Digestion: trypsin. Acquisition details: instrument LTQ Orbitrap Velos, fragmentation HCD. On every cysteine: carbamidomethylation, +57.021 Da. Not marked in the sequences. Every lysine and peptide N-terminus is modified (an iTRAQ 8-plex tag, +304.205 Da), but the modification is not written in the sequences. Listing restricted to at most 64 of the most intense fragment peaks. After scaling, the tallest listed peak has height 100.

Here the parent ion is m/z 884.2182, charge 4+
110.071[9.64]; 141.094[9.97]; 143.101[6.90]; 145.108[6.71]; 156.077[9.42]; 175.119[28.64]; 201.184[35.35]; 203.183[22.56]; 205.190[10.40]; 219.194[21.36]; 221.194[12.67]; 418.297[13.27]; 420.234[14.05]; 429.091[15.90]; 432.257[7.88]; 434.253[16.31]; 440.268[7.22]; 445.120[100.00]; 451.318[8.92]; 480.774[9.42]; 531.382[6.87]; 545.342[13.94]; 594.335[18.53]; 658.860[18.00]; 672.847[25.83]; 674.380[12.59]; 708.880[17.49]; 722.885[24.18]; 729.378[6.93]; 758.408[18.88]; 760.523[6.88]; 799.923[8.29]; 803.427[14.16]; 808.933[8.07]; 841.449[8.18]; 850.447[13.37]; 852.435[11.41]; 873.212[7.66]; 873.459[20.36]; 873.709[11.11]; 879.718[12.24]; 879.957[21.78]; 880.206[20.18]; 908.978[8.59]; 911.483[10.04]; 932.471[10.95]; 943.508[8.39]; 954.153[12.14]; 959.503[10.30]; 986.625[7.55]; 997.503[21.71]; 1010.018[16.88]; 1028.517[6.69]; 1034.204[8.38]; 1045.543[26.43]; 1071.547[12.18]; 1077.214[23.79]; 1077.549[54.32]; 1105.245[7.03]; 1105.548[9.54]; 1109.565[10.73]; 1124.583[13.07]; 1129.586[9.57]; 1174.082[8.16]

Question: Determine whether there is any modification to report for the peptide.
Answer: No, there is none to report.

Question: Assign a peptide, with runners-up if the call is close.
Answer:
* EQLREVQEQATTLGTERNTLEEELASVR	0.90

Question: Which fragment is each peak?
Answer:
* 175.119 = y(1)
* 432.257 = y(4)
* 545.342 = y(5)
* 674.380 = y(6)
* 803.427 = y(7)
* 932.471 = y(8)
* 1045.543 = y(9)
* 708.880 = y(12)++
* 852.435 = y(15)++
* 908.978 = y(16)++
* 959.503 = y(17)++
* 1010.018 = y(18)++
* 1109.565 = y(20)++
* 1174.082 = y(21)++
* 1034.204 = y(27)+++
* 434.253 = b(1)
* 480.774 = b(5)++
* 594.335 = b(7)++
* 658.860 = b(8)++
* 722.885 = b(9)++
* 758.408 = b(10)++
* 808.933 = b(11)++
* 954.153 = b(22)+++
* 1028.517 = y(9)-NH3
* 1129.586 = y(10)-NH3
* 943.508 = b(5)-NH3
* 799.923 = b(11)-H2O++
* 850.447 = b(12)-H2O++
* 879.718 = prec-H2O++++
* 879.957 = prec-NH3++++
* 880.206 = prec-NH3++++ 13C